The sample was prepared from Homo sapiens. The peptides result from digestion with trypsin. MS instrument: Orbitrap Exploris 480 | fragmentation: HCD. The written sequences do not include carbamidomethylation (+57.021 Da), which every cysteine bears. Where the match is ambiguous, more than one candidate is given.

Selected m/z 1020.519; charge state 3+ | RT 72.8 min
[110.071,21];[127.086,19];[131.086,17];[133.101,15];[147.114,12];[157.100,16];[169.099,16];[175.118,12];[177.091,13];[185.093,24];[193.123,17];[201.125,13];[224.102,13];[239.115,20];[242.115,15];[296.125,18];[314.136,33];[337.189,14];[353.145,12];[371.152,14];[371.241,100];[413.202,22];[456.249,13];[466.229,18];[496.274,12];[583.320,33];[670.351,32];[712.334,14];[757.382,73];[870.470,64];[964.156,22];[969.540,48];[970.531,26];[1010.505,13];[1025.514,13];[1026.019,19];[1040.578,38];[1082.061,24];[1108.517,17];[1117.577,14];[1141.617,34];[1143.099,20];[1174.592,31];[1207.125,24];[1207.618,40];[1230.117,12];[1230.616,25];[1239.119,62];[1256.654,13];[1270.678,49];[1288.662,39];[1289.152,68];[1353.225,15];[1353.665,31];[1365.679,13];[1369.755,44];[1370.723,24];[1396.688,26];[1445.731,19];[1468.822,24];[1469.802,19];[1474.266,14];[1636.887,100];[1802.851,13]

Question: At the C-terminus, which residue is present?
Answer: Arginine, i.e. R.

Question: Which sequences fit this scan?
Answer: IGPSEVENALM[+15.9949]EHPAVVETAVISSPDPVR
Confidence: 99%

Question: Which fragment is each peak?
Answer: imm. H at 110.07, int. PA at 169.10, y1 at 175.12, int. PS at 185.09, int. IS at 201.13, int. GPS-H2O at 224.10, int. GPS at 242.12, int. PSE-H2O at 296.13, int. PSE at 314.14, b4-H2O at 337.19, y3 at 371.24, int. PSEV at 413.20, b5-H2O at 466.23, int. PAVVE at 496.27, b6 at 583.32, y6 at 670.35, b13++ at 712.33, y7 at 757.38, y8 at 870.47, y9 at 969.54, b10 at 1010.51, y19++ at 1025.51, y19++ iso1 at 1026.02, y10 at 1040.58, y20++ at 1082.06, y21++ at 1117.58, y11 at 1141.62, b22-H2O++ at 1143.10, y22++ at 1174.59, b24-H2O++ at 1230.12, b24-NH3++ at 1230.62, b24++ at 1239.12, y24-CH4SO++ at 1256.65, y12 at 1270.68, y24++ at 1288.66, y13 at 1369.76, y26++ at 1396.69, y14 at 1468.82, y16 at 1636.89

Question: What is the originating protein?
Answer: Acyl-coenzyme A synthetase ACSM2A, mitochondrial (ACSM2A, Q08AH3), residues 473 to 501.

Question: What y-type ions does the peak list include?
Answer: y1, y3, y6, y7, y8, y9, y10, y11, y12, y13, y14, y16, y19, y20, y21, y22, y24 and y26.